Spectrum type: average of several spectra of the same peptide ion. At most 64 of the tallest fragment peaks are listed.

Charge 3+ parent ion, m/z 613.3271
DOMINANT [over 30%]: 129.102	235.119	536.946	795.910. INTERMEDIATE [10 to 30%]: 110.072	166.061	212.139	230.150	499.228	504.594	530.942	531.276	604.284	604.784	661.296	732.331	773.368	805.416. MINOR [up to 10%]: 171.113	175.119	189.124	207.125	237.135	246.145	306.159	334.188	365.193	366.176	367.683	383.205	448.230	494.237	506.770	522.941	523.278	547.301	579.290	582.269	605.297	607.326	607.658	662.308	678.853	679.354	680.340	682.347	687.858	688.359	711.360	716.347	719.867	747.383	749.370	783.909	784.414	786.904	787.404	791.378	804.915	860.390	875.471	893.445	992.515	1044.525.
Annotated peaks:
536.946  y15+++
795.910  y15-H2O++
110.072  imm(H)
230.150  b2
773.368  y7-H2O
504.594  y14+++
805.416  y15++ M+1
212.139  b2-H2O
171.113  y1-H2O
365.193  y3-H2O
688.359  y13++ M+1
334.188  internal PHV
687.858  y13++
547.301  internal PHVNV
607.658  prec-H2O+++ M+1
246.145  y2
804.915  y15++
679.354  y13-H2O++ M+1
448.230  internal PHVN
366.176  y3-NH3
747.383  y14-H2O++
607.326  prec-H2O+++
678.853  y13-H2O++
579.290  y5-H2O
367.683  y6++
383.205  y3
791.378  y7
189.124  y1
1044.525  y10-H2O
716.347  y6-H2O
Possible peptides:
#1 TKPHVNVGTIGHVDHGK[Acetyl], 90%
Explained intensity: 48%
Residues the ladder does not order: T1-K2, V5-I10, H12-D14

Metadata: The sample under study is from Escherichia coli. These are HCD spectra.